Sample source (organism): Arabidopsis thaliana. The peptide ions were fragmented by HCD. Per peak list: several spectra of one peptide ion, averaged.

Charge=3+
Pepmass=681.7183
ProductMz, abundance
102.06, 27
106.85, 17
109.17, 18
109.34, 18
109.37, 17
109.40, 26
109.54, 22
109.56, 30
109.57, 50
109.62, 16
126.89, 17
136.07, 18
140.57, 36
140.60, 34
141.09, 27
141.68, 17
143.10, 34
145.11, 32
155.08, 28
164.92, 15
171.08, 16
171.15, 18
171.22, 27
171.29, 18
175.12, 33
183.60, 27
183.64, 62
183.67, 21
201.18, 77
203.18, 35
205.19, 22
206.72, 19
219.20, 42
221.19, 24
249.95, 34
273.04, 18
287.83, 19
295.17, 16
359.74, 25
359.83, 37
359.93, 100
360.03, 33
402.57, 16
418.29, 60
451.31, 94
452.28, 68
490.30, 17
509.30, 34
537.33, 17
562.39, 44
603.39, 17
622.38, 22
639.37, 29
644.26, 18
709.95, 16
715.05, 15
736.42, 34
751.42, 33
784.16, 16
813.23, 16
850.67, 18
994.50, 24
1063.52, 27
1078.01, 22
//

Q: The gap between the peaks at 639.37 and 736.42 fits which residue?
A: The spacing of 97.05 matches proline (P), whose residue mass is 97.05.

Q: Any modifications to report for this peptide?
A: Yes. To be listed: an iTRAQ 8-plex tag on the N-terminus and an iTRAQ 8-plex tag on K14.

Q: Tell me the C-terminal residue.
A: Lysine (K)

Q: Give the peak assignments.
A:
ion	m/z
y1 +K(+304.21)	451.31
y3 +GM	639.37
y4 +P	736.42
b1 +(+304.21)-F	452.28
b2 +G	509.30
b3 +L	622.38
b4 +E	751.42
b7 +GGE	994.50
b8-18	1063.52
imm(E)	102.06

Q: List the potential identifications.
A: (+304.21)-FGLEGGESLIPGMK(+304.21) - 0.99

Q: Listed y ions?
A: y1, y3 and y4.

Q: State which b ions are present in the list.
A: b1, b2, b3, b4 and b7.

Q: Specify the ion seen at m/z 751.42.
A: The ion at m/z 751.42 is b4, corresponding to the first 4 residues (FGLE), charge 1+.